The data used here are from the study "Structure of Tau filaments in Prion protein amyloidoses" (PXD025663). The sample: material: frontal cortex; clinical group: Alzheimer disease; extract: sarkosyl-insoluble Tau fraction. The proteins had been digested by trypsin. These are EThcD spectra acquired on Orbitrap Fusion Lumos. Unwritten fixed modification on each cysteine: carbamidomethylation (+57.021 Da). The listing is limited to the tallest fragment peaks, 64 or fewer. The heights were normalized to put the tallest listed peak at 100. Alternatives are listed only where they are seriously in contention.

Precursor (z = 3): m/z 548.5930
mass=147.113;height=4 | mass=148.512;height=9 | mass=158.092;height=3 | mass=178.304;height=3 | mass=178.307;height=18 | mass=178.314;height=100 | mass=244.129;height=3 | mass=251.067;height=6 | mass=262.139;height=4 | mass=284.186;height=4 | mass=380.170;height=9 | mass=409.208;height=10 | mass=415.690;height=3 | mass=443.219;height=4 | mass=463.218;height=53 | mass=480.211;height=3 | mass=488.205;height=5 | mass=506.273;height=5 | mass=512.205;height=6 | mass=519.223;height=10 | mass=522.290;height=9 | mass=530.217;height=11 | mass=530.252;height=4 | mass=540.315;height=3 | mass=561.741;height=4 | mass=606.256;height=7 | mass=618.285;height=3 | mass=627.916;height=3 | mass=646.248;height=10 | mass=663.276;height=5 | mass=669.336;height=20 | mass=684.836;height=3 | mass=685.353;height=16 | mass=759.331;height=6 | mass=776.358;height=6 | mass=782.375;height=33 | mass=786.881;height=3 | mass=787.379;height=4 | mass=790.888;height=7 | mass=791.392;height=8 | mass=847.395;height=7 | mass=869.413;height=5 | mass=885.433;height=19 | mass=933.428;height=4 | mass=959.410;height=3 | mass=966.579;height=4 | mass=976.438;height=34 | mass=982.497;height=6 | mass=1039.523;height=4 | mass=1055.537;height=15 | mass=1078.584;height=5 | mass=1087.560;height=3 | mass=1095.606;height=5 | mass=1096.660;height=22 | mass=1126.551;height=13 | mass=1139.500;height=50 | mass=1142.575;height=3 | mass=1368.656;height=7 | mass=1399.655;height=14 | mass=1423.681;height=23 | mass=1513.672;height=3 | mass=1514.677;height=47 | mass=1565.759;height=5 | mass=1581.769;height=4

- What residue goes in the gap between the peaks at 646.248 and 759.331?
  Gap of 113.083 observed, consistent with residue mass 113.084 for leucine or isoleucine (L/I).

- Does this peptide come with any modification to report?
  Yes, as follows: oxidation on M1.

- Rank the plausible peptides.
  1. M(+15.99)GAPESGLAEYLFDK, probability 0.99

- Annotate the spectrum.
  [(147.113, "y1"), (244.129, "y2-18"), (262.139, "y2"), (409.208, "y3"), (443.219, "y7^2+"), (506.273, "z4"), (519.223, "c5"), (522.290, "y4"), (606.256, "c6"), (646.248, "b7"), (663.276, "c7"), (669.336, "z5"), (684.836, "y12^2+"), (685.353, "y5"), (759.331, "b8"), (776.358, "c8"), (847.395, "c9"), (869.413, "z7"), (885.433, "y7"), (959.410, "b10"), (976.438, "c10"), (982.497, "z8"), (1039.523, "z9"), (1055.537, "y9"), (1126.551, "z10"), (1139.500, "c11"), (1142.575, "y10"), (1368.656, "y12"), (1399.655, "c13"), (1423.681, "z13"), (1513.672, "c14-1"), (1514.677, "c14")]

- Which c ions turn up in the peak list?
  c5, c6, c7, c8, c9, c10, c11, c13 and c14.

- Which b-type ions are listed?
  b7, b8 and b10.

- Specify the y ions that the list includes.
  y1, y2, y3, y4, y5, y7, y9, y10 and y12.

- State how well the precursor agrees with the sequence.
  Theoretical m/z 548.5922; mass error +1.4 ppm.